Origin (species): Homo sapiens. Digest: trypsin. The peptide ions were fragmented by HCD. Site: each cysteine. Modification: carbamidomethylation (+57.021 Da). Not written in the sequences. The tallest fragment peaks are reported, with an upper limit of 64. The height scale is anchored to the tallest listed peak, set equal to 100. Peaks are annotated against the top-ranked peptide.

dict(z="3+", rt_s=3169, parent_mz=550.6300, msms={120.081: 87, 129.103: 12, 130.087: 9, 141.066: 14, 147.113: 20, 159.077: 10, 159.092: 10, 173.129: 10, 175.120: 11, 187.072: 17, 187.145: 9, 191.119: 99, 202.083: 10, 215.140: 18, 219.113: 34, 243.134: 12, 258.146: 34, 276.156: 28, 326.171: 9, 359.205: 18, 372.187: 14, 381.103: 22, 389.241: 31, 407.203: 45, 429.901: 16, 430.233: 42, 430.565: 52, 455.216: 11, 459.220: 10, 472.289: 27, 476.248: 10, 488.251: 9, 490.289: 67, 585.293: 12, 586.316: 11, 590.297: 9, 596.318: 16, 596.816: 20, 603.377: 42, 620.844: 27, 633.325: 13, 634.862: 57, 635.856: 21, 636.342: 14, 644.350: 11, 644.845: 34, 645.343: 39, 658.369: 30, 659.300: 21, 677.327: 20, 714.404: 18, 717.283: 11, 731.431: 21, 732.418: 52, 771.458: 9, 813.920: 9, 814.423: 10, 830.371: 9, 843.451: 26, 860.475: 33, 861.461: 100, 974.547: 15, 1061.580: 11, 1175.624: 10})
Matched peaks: y1 +K = 147.113, y2 +E = 276.156, y3 +L = 389.241, y4 +T = 490.289, y5 +L = 603.377, y6 +Q = 731.431, y7 +E = 860.475, b2 +AF = 219.113, b5 +SGL = 476.248, b6 +N = 590.297, b7 +S = 677.327, y1-H2O = 129.103, y1-NH3 = 130.087, y2-H2O = 258.146, y6-NH3 = 714.404, y7-NH3 = 843.451, y11-NH3 2+ = 635.856, a2 = 191.119, internal SGLN = 372.187, immonium F = 120.081
Sequence: AFSGLNSLEQLTLEK (prob. 0.99)
Mods: none
Molecular formula: C73H120N18O25
Calculated mass: 1648.8672 Da
Bond coverage: 11 of 14
Precursor neutral mass: 1648.868 Da
Residues whose order the peaks leave open: A1-F2, S3-L5